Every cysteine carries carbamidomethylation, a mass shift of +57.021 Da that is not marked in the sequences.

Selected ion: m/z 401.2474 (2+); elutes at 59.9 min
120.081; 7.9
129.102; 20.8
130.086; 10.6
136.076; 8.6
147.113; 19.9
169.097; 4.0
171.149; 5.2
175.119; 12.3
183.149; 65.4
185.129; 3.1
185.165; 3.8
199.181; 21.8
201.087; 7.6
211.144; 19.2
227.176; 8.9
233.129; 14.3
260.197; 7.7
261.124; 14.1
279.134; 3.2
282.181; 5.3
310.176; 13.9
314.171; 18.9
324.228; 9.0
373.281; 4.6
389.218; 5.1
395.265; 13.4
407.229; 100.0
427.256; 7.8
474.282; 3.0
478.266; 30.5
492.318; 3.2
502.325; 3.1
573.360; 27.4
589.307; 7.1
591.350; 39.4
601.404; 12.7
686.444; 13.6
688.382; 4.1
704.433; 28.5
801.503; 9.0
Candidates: {"PILAPYK": "confident, 99%"}
Modifications: none
Elemental formula: C40H64N8O9
Monoisotopic mass: 800.4796 Da
Bonds covered: 6 of 6
Neutral mass: 800.480 Da
Termini: one end was not made by the enzyme
Annotated peaks: y1 = 147.113 | y2 = 310.176 | y3 = 407.229 | y4 = 478.266 | y5 = 591.350 | y6 = 704.433 | b2 = 211.144 | b3 = 324.228 | b4 = 395.265 | b5 = 492.318 | y1-H2O = 129.102 | y1-NH3 = 130.086 | y3-H2O = 389.218 | a2 = 183.149 | internal-AP = 169.097 | internal-LA = 185.129 | internal-IL-CO = 199.181 | internal-IL = 227.176 | internal-PY-CO = 233.129 | internal-PY = 261.124 | internal-LAP = 282.181 | imm Y = 136.076

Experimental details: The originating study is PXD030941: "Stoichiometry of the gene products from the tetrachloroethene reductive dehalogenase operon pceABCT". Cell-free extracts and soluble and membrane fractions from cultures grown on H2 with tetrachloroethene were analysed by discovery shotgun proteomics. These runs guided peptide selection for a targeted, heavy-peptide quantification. Protein cleavage by trypsin. Data acquired on Orbitrap Exploris 480.